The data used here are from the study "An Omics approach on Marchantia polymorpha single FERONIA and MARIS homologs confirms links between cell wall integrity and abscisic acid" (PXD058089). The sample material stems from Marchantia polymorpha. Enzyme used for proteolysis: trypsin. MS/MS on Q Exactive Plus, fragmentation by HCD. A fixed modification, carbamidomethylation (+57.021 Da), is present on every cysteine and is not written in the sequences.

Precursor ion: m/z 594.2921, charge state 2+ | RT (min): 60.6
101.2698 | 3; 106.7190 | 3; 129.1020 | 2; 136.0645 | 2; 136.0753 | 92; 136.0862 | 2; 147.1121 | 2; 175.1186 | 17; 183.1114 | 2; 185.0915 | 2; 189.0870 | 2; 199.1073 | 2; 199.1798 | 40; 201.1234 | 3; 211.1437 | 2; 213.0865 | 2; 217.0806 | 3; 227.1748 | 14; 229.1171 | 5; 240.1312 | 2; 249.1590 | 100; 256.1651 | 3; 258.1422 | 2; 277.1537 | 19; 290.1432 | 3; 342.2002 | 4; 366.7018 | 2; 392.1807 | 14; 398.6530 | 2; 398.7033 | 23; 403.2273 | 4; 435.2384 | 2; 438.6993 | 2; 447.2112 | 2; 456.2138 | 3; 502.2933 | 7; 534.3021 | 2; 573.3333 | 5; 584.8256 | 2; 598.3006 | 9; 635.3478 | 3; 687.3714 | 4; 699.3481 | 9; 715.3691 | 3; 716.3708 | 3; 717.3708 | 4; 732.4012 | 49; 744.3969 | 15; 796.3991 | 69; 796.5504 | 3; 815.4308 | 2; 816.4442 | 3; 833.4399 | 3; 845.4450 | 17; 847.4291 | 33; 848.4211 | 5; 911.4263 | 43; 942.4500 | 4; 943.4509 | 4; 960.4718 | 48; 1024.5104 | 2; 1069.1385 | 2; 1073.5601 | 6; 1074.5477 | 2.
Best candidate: YIDPTYM(+15.99)IR [high, 99%]
Modifications: oxidation on M7
Precursor error: +0.3 ppm
Share of listed intensity explained: 68%
Residues whose order the peaks leave open: M7-I8
Interpreted peaks: a2 249.1590; imm(Y) 136.0753; y6 796.3991; y6-CH4SO 732.4012; y7 911.4263; y7-CH4SO 847.4291; y6^2+ 398.7033; b2 277.1537; y1 175.1186; b3 392.1807; y5 699.3481; y4 598.3006; internal-ID 229.1171; y7^2+ 456.2138; internal-ID-CO 201.1234; y5-CH4SO 635.3478; y4-CH4SO 534.3021; y8 1024.5104; y3 435.2384; internal-DP-CO 185.0915; internal-PT 199.1073; internal-DP 213.0865; y7-H2O^2+ 447.2112; y6-CH4SO^2+ 366.7018